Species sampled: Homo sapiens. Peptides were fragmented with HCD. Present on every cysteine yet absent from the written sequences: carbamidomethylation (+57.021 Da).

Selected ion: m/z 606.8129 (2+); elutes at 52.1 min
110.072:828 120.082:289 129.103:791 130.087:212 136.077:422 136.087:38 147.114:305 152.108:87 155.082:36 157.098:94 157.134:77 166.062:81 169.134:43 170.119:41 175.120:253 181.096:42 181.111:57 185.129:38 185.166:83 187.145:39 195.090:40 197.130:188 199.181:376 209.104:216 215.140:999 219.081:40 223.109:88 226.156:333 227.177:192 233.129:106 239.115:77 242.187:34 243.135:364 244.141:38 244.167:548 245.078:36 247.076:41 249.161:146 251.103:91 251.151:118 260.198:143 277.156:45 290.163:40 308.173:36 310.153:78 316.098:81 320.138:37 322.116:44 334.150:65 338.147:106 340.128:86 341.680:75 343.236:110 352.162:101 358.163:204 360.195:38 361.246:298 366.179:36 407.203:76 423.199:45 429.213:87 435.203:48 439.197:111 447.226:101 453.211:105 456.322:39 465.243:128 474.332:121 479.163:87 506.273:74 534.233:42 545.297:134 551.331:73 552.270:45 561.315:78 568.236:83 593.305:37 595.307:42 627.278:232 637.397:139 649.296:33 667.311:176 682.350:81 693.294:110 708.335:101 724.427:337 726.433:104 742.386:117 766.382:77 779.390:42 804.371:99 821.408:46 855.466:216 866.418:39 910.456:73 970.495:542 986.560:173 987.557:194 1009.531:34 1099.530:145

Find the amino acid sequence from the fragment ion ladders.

The precursor's neutral mass is 1211.611 Da, given m/z 606.8129 and charge 2+.

y ions read from the C-terminal end; the starting point is water plus a proton (19.018):
y1 147.114: +128.096 = K
y2 260.198: +113.084 = L/I
y3 361.246: +101.048 = T
y4 474.332: +113.086 = L/I
y5 637.397: +163.065 = Y
y6 724.427: +87.030 = S
y7 855.466: +131.039 = M
y8 970.495: +115.029 = D
y9 1099.530: +129.035 = E
Final y -> MH+: 113.09 = L/I

b series from the N-terminal end, starting value H+ (1.007):
b2 243.135: +242.128 = a gap that could be E + L/I, or K + N
b3 358.163: +115.028 = D

LEDMSYLTLK matches; calculated mass 1211.611 Da. Telling L from I takes more than these masses.

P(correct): 99%
Ions assigned:
129.103  y1-H2O
130.087  y1-NH3
136.077  immonium Y
147.114  y1
215.140  a2
242.187  y2-H2O
243.135  b2
260.198  y2
343.236  y3-H2O
358.163  b3
361.246  y3
456.322  y4-H2O
474.332  y4
637.397  y5
724.427  y6
855.466  y7
970.495  y8
1099.530  y9